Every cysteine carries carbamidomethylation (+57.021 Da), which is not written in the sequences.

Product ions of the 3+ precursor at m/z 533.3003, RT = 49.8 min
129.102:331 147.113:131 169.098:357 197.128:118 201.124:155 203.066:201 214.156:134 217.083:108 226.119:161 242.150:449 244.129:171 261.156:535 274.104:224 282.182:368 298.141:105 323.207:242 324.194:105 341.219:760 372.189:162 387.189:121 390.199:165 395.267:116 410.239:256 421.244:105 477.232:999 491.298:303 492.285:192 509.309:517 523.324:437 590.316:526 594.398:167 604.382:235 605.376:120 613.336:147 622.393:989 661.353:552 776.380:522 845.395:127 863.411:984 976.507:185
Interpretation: QLVPAILSDALSENK
Confidence in the match: very high, 99%
Other possibilities: none found
Explained intensity: 89%
Precursor neutral mass: 1596.879 Da
Ions assigned: 129.102 y1-H2O, 147.113 y1, 169.098 int(PA), 197.128 int(VP), 201.124 int(LS), 203.066 int(SD), 214.156 a2, 217.083 int(SE), 242.150 b2, 244.129 y2-NH3, 261.156 y2, 274.104 int(SDA), 282.182 int(PAI), 323.207 b3-H2O, 324.194 b3-NH3, 341.219 b3, 372.189 y3-H2O, 387.189 int(LSDA), 390.199 y3, 395.267 int(PAIL), 421.244 b4-NH3, 477.232 y4, 491.298 b5-H2O, 492.285 b5-NH3, 509.309 b5, 590.316 y5, 594.398 a6, 604.382 b6-H2O, 622.393 b6, 661.353 y6, 776.380 y7, 845.395 y8-H2O, 863.411 y8

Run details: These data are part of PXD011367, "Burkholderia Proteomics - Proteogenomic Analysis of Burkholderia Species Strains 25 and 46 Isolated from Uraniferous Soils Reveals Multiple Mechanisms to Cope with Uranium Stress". Sample species: Burkholderia sp. H5.7(2011). Sample conditions: strain: SRS-46; genome: SAMN08567954; material: cells; treatment: uranyl nitrate; dose: 1000 µM uranium; time: 1 day; medium: 4 M medium with 0.04% yeast extract. Proteins were subjected to digestion with trypsin. MS used: Q Exactive.